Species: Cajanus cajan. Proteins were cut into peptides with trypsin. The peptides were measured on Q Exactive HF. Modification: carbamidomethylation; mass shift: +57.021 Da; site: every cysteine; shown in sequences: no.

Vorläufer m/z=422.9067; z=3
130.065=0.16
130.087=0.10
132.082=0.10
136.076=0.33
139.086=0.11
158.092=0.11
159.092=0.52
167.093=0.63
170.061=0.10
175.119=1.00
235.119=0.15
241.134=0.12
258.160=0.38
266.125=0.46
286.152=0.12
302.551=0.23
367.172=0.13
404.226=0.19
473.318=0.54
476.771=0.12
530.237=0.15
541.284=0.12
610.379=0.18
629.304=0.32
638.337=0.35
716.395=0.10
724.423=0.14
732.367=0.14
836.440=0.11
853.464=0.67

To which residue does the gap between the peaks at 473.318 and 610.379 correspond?
Delta = 137.061; match: histidine (H) (residue mass 137.059).

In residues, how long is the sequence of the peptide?
Residues: 10.

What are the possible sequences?
KWVENHGLKR (almost certain, 99%)

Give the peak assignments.
158.092,b2 2+
159.092,immonium W
175.119,y1
473.318,y4
476.771,y8 2+
610.379,y5
724.423,y6
836.440,y7-NH3
853.464,y7